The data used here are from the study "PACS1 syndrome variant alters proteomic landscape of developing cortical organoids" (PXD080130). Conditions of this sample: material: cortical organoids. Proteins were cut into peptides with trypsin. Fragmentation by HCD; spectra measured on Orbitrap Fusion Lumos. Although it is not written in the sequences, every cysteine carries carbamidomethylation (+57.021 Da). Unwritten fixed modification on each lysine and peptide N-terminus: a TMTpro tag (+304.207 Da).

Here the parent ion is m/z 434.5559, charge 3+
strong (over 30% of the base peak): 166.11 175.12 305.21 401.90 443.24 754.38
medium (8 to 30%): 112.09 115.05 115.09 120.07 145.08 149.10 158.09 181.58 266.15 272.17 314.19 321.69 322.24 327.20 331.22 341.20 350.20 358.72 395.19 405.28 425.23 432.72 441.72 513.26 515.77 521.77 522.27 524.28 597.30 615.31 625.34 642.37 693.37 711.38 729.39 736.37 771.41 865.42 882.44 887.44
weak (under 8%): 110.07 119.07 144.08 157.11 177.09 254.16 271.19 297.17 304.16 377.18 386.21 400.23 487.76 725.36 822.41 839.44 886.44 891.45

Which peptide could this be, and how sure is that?
#1 QES[+79.9663]LERR (99%)

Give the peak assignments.
112.09 [immonium R-NH3] | 157.11 [y1-H2O] | 158.09 [y1-NH3] | 166.11 [y2²⁺] | 175.12 [y1] | 305.21 [tag ion] | 314.19 [y2-NH3] | 321.69 [y5-H3PO4²⁺] | 331.22 [y2] | 386.21 [y6-H3PO4²⁺] | 401.90 [p-H3PO4³⁺] | 405.28 [a1] | 443.24 [y3-NH3] | 642.37 [y5-H3PO4] | 771.41 [y6-H3PO4]